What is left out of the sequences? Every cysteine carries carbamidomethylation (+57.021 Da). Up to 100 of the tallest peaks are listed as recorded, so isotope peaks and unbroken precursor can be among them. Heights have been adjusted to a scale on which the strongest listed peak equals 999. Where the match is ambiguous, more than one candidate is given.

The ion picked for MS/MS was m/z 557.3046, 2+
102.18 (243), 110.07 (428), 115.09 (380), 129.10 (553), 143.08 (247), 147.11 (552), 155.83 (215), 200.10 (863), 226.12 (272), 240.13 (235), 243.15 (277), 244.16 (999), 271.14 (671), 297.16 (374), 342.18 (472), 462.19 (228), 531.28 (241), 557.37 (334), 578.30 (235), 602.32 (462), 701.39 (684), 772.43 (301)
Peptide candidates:
1) AAGAAAVAAQGQK [confident, 99%]
Elemental formula: C46H80N16O16; Theoretical neutral mass: 1112.5938 Da; Backbone bonds with an ion: 8 of 12; Source protein: phosphoglycerate mutase (2,3-diphosphoglycerate-dependent) (DASC09_027150, A0AAV5QM16); Precursor neutral mass: 1112.595 Da; Residues whose order the peaks leave open: A9-Q12
Assignments:
115.09 a2
129.10 y1-H2O
143.08 b2
147.11 y1
200.10 b3
243.15 a4
271.14 b4
342.18 b5
531.28 y5
602.32 y6
701.39 y7
772.43 y8

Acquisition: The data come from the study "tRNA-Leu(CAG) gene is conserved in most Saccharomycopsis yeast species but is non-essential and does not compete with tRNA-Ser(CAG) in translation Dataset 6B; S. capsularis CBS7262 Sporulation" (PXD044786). The analysed material came from Saccharomycopsis capsularis. The study asks whether the tRNA-Leu(CAG) gene retained in Saccharomycopsis yeasts is used in translation, which would give Leu at CUG codons instead of the usual Ser. This dataset holds proteomes of sporulating Saccharomycopsis capsularis strain CBS7262 cells, analysed as fractionated peptides or whole cell lysate, to check the amino acid decoded at CUG sites. Cells scraped from YM agar after 24 days at 25°C; PreOmics iST lysis and LysC/trypsin digestion, with or without iST pseudo-fractionation; nanoLC C18 with 60 or 180 min gradient; Q Exactive DDA top-12 HCD. Protease: trypsin. Fragmentation by HCD; spectra measured on Q Exactive.